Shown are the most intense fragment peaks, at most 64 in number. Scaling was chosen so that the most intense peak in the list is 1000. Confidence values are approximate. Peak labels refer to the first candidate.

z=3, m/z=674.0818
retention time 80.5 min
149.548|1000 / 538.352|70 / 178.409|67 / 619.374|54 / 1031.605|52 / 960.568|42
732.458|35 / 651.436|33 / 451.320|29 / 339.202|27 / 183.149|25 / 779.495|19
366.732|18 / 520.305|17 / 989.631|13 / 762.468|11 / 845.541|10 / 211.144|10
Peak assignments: 538.352 -> y2; 619.374 -> b3; 1031.605 -> b7; 960.568 -> b6; 732.458 -> b4; 651.436 -> y3; 451.320 -> y1; 339.202 -> internal-PIQ; 779.495 -> y4; 520.305 -> b2; 989.631 -> y6; 762.468 -> y4-NH3; 845.541 -> b5
Best match: (tmtpro)-SQVLLDAPIQLSK(tmtpro), confident, 99%
Modifications: a TMTpro tag on the N-terminus and a TMTpro tag on K13 | Chemical formula: C79[13C]14H160N18[15N]4O26 | Calculated monoisotopic mass: 2019.2225 Da | Precursor error: +0.5 ppm | Bond coverage: 10 of 12 | Protein's organism: Homo sapiens | Cleavage: one end was not made by the enzyme

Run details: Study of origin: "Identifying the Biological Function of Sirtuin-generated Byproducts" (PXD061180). The biological source of the sample is Homo sapiens. Recorded for this sample: strain: HCT116; material: cell lysate; extract: soluble fraction after 48-58 °C heat gradient; multiplexed treatments: water control, O-acetyl-ADP-ribose, ADP-ribose, nicotinamide, NAD, AMP (1 mM each). Peptides were generated by digestion with trypsin. Instrument: Orbitrap Fusion Lumos (fragmentation by HCD).